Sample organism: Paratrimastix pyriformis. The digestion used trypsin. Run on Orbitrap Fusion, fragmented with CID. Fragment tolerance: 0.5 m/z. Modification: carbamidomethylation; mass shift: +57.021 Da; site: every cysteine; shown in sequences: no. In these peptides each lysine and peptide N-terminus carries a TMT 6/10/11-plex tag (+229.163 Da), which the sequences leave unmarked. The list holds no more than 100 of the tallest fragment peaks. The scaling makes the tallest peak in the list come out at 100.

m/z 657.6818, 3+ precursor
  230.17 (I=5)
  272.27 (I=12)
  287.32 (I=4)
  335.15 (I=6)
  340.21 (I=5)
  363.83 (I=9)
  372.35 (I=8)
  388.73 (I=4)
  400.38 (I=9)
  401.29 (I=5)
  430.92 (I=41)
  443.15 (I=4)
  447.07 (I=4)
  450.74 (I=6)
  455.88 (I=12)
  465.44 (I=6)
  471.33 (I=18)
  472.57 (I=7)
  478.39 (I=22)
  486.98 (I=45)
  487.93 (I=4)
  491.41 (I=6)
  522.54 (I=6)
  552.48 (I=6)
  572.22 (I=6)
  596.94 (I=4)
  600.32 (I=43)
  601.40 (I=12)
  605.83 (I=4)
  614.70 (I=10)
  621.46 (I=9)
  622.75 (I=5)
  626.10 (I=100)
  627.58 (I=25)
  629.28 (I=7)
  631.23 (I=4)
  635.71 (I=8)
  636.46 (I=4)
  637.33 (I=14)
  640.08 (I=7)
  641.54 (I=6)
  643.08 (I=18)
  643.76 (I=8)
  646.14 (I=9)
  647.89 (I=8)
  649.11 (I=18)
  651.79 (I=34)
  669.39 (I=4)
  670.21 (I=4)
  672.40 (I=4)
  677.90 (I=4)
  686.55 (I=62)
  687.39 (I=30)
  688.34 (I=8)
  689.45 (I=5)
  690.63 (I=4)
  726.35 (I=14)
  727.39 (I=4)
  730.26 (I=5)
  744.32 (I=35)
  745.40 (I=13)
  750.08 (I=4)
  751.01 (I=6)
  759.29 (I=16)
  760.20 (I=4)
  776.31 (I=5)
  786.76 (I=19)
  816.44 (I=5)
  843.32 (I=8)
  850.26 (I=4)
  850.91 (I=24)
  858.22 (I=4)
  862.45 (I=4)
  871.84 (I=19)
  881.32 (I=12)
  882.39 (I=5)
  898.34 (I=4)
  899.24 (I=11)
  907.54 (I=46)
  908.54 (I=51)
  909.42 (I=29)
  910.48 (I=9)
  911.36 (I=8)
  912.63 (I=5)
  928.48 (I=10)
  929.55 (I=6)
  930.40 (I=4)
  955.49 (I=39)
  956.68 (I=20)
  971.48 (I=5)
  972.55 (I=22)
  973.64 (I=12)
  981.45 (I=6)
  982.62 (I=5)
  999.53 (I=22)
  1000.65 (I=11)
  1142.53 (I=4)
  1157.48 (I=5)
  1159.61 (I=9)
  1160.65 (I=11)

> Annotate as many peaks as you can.
y2 272.27, b1 287.32, a2 372.35, y6^2 388.73, b2 400.38, b8-18^2 455.88, b3 471.33, y8^2 486.98, b4 600.32, b4 13C 601.40, y11^2 614.70, y12^2 643.08, precursor-18^3 651.79, b5-18 669.39, y13^2 686.55, b6-18 726.35, b6-18 13C 727.39, b6 744.32, b6 13C 745.40, y14^2 751.01, y6 776.31, y15^2 786.76, b15^2 850.91, b16^2 899.24, b8 928.48, b8 13C 929.55, y8-17 955.49, y8-17 13C 956.68, y8 972.55, y8 13C 973.64, b9 999.53, b9 13C 1000.65

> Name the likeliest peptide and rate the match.
GLAESGPSAPVSCTRPR (confidence 99%)

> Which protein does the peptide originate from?
E3 ubiquitin-protein ligase HECTD1 (PAPYR_6652, A0ABQ8UEZ9), residues 337 to 353.

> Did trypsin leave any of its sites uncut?
Missed sites: 0.